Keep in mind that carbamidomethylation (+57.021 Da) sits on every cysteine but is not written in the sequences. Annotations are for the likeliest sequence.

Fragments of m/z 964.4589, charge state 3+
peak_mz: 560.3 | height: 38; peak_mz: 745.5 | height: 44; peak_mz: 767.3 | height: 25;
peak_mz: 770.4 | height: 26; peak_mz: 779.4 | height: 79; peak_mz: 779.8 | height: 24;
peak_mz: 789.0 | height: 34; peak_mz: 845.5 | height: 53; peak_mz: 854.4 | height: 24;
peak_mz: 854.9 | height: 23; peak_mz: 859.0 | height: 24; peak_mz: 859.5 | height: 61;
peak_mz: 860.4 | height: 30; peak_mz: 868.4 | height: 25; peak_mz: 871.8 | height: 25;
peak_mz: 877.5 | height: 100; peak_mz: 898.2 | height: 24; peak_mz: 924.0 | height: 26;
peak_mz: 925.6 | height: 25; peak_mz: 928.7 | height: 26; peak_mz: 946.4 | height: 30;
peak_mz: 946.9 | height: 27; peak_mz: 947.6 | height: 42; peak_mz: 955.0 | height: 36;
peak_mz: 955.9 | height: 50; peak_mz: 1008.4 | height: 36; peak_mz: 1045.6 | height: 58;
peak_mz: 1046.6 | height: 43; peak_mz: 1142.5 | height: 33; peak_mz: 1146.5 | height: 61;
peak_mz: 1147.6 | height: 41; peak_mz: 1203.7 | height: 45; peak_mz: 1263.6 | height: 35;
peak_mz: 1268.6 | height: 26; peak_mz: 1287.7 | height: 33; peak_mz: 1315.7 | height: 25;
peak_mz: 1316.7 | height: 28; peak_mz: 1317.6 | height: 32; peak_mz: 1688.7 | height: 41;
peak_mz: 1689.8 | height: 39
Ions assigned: 779.4 is b14-18(2+), 1146.5 is y12, 859.5 is y10, 1045.6 is y11, 1203.7 is y13 or y24(2+), 745.5 is y9, 1046.6 is y11 M+1, 1688.7 is b15, 1147.6 is y12 M+1, 1689.8 is b15 M+1, 560.3 is y6, 1142.5 is b10, 860.4 is y10 M+1, 1316.7 is y14, 924.0 is b17(2+)
Putative IDs:
1. M[Oxidation]IPQEPMSLVM[Oxidation]NTAIGTWNGGAGALDGK (prob. 35%)
2. MIPQEPM[Oxidation]SLVM[Oxidation]NTAIGTWNGGAGALDGK (prob. 35%)
3. M[Oxidation]IPQEPM[Oxidation]SLVMNTAIGTWNGGAGALDGK (prob. 20%)
Organism: Prymnesium parvum
Neutral mass: 2890.355 Da

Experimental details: The material is from Prymnesium parvum. Conditions of this sample: strain: 12B1; material: lyophilized cell pellet; extract: tryptic peptides (urea/SDS lysate). Proteolytic enzyme: trypsin. The instrument was Orbitrap Fusion, and the fragmentation method was CID. Fragments were measured at unit resolution, so match them within 0.5 m/z.